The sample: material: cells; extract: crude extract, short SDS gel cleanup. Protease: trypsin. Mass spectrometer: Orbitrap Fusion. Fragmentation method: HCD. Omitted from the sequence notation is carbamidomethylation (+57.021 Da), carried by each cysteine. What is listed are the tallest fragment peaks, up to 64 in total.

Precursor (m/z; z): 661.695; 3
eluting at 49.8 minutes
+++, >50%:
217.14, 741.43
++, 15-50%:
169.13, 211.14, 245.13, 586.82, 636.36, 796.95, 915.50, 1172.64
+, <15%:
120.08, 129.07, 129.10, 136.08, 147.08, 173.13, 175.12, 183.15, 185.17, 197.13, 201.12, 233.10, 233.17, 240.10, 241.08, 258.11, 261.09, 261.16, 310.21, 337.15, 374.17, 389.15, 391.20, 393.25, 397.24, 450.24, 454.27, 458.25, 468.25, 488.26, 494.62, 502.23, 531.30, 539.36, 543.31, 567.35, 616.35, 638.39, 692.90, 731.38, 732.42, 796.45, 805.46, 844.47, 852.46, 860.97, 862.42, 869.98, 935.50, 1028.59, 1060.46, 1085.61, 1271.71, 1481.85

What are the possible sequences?
IMEQPLVSGIALDKNQAR 0.99

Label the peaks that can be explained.
y1 (175.12); PL-CO internal (183.15); PL internal (211.14); a2 (217.14); ME-CO internal (233.10); EQ-H2O internal (240.10); b2 (245.13); EQ internal (258.11); ME internal (261.09); PLV internal (310.21); b3 (374.17); MEQ internal (389.15); PLVS internal (397.24); PLVSG internal (454.27); y8 2+ (458.25); EQPL internal (468.25); y4 (488.26); b4 (502.23); y10 2+ (543.31); PLVSGI internal (567.35); y11 2+ (586.82); y5 (616.35); y12 2+ (636.36); y13 2+ (692.90); y6 (731.38); y14-H2O 2+ (732.42); y14 2+ (741.43); y15-H2O 2+ (796.45); y15-NH3 2+ (796.95); y15 2+ (805.46); y7 (844.47); y16-H2O 2+ (860.97); y16 2+ (869.98); y8 (915.50); y17 2+ (935.50); y9 (1028.59); y10 (1085.61); y11 (1172.64); y12 (1271.71); y14 (1481.85)

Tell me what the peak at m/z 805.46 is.
The ion y15 2+ accounts for m/z 805.46: the last 15 residues (QPLVSGIALDKNQAR), charge 2+.

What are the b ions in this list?
b2, b3 and b4.

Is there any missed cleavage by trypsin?
Missed sites: 1, after K14.

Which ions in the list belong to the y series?
y1, y4, y5, y6, y7, y8, y9, y10, y11, y12, y13, y14, y15, y16 and y17.